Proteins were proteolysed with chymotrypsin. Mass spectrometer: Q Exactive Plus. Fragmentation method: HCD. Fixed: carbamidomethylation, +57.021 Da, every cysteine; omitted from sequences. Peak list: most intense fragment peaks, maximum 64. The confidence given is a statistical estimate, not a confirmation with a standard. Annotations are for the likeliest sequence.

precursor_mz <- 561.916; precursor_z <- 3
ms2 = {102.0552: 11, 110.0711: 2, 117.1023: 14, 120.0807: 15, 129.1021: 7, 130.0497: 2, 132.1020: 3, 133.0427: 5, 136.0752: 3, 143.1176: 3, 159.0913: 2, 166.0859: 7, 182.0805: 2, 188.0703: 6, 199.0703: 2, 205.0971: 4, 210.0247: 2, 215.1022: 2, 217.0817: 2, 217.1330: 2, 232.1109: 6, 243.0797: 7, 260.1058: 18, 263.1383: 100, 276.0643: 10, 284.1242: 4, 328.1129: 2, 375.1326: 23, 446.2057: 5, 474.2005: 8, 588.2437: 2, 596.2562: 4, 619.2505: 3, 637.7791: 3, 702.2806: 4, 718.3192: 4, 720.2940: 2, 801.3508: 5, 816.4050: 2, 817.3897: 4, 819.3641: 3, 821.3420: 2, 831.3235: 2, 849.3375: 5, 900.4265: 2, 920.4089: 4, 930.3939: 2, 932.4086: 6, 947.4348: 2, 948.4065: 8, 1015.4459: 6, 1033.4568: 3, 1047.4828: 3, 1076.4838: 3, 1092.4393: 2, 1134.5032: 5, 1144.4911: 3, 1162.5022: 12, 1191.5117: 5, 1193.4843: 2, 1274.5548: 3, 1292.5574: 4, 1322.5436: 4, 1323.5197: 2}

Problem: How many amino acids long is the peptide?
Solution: Peptide length = 14 residues.

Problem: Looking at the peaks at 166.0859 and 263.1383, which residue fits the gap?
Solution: The step is 97.0524; proline (P) has residue mass 97.0528 and matches it.

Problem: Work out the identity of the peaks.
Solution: y1 166.0859, y2 263.1383, b2 260.1058, b3 375.1326, b4 474.2005, b7 816.4050, b8 947.4348, b9 1076.4838, b10 1191.5117, b10++ 596.2562, b11 1292.5574, b11-H2O 1274.5548, b11-H2O++ 637.7791, a2 232.1109, a4 446.2057, DT-H2O internal 199.0703, DV internal 215.1022, DT internal 217.0817, CD internal 276.0643, E immonium 102.0552, F immonium 120.0807, C(cam) immonium 133.0427

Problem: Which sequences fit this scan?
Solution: VCDVVSRMEDTEPF [secure, 99%]